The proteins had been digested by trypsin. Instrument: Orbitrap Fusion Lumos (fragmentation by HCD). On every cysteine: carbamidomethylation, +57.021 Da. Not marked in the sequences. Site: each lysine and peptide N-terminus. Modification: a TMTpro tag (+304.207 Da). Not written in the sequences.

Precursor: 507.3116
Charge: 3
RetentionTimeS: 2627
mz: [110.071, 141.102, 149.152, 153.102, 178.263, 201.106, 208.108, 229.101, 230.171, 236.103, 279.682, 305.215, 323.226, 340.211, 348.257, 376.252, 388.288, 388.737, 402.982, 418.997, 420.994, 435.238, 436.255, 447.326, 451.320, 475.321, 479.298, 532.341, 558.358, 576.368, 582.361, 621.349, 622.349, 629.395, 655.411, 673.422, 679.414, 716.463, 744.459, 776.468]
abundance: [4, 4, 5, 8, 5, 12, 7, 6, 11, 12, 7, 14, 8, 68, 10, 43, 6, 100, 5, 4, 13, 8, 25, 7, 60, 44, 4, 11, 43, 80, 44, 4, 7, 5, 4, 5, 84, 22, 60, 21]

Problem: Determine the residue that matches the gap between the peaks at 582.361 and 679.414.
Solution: The gap equals 97.053 and corresponds to proline (P), which has a residue mass of 97.053.

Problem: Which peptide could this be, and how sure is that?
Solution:
1. AVTPAPPMK (99%)

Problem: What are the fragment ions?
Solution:
201.106  internal-PM-CO
229.101  internal-PM
305.215  intact tag
340.211  y3++
348.257  a1
376.252  b1
388.737  y4++
447.326  a2
451.320  y1
475.321  b2
558.358  b3-H2O
576.368  b3
582.361  y2
655.411  b4-H2O
673.422  b4
679.414  y3
716.463  a5
744.459  b5
776.468  y4

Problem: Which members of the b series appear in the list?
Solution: b1, b2, b3, b4 and b5.

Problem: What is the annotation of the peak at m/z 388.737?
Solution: m/z 388.737 represents y4++, namely the last 4 residues (PPMK), charge 2+.

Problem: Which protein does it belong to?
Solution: NADH dehydrogenase [ubiquinone] 1 alpha subcomplex subunit 7 (Ndufa7, Q9Z1P6), residues 94 to 102.